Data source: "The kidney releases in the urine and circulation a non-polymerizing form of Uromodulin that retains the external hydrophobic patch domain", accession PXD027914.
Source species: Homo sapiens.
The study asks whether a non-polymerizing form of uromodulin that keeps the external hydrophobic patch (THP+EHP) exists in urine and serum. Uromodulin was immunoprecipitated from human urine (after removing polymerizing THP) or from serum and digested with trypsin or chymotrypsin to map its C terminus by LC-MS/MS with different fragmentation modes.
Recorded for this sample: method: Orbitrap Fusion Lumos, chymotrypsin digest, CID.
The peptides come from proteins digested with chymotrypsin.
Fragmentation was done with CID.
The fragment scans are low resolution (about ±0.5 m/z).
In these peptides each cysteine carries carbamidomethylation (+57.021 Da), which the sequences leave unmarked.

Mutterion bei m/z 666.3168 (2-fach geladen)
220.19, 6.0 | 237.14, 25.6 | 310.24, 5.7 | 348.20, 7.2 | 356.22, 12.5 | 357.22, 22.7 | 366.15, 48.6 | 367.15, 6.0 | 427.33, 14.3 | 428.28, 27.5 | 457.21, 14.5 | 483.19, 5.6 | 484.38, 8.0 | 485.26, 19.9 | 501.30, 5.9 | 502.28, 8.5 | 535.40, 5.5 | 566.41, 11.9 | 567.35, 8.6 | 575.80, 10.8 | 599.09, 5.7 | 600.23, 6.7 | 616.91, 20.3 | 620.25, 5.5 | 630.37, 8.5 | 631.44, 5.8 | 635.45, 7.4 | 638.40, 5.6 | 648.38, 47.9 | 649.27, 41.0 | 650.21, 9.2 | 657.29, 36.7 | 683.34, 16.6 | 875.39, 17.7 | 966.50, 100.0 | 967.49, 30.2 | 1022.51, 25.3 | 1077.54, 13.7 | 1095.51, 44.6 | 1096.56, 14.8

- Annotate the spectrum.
  310.24 is y2+ +KY | 457.21 is y3+ +F | 683.34 is y5+ +PE | 966.50 is y8+ +PGE | 1095.51 is y9+ +E | 616.91 is y10++ +H | 237.14 is b2+ +VH | 366.15 is b3+ +E | 875.39 is b8+ | 1022.51 is b9+ +F | 575.80 is b10++ +K | 1077.54 is y9-H2O+ | 348.20 is b3-H2O+ | 502.28 is b5-H2O+ | 657.29 is parent-H2O++ | 367.15 is b3+ isotope | 967.49 is y8+ isotope | 1096.56 is y9+ isotope

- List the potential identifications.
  {"VHEPGEPEFKY": "99%"}

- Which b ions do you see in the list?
  b2, b3, b8, b9 and b10.